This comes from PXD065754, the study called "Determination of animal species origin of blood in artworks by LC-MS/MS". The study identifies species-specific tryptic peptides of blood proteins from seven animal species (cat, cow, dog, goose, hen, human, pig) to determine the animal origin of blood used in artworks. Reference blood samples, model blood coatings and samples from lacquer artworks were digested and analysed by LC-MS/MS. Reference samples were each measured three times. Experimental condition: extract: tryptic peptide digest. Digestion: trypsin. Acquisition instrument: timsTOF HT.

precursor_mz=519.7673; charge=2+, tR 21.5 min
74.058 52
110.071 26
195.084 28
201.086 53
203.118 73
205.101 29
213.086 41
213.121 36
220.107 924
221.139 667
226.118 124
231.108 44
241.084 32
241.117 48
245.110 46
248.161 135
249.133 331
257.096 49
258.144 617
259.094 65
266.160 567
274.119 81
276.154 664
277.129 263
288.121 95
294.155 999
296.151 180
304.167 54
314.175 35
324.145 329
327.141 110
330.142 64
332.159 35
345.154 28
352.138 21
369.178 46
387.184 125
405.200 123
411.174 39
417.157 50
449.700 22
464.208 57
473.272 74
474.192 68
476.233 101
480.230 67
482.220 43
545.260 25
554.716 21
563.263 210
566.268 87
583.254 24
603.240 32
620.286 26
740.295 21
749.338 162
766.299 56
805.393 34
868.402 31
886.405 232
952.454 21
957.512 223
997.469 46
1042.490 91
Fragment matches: none made
Ranking: unassigned
Observed mass: 1037.520 Da